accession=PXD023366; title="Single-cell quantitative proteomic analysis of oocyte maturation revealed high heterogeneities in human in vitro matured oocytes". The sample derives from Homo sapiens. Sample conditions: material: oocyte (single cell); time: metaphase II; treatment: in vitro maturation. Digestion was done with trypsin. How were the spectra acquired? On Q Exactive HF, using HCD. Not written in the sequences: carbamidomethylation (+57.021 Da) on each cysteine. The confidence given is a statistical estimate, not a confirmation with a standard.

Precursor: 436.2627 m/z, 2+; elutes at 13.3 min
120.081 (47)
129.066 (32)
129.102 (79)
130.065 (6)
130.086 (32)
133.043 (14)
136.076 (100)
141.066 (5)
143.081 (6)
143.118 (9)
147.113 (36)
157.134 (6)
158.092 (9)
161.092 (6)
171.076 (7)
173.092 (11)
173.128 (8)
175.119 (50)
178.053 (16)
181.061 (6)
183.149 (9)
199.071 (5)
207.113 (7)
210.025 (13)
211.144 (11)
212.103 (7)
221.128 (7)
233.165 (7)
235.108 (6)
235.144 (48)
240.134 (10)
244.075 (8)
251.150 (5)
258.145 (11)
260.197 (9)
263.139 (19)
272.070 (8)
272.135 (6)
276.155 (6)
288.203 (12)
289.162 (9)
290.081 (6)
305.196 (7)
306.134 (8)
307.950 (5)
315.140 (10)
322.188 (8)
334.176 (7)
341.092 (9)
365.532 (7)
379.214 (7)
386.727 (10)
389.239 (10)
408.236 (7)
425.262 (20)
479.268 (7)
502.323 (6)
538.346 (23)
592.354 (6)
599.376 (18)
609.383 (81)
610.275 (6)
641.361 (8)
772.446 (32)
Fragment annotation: y1 = 175.119 | y2 = 288.203 | y3 = 425.262 | y4 = 538.346 | y5 = 609.383 | y5^2 = 305.196 | y6 = 772.446 | y6^2 = 386.727 | b2 = 263.139 | b3 = 334.176 | y1-NH3 = 158.092 | y3-NH3 = 408.236 | y5-NH3 = 592.354 | a2 = 235.144 | internal-YA-CO = 207.113 | internal-YA = 235.108 | internal-LH = 251.150 | internal-ALH = 322.188 | Imm-Y = 136.076
Top hit: VYALHLR (firm, 99%)
PTMs: none | Calculated monoisotopic mass: 870.5076 Da | Precursor error: +3.8 ppm | Matched intensity: 45% | Backbone bonds with an ion: 6 of 6 | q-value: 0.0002 | Protein: ATP-dependent RNA helicase DHX58 (DHX58, Q96C10) | Precursor neutral mass: 870.511 Da | Residues whose order the peaks leave open: none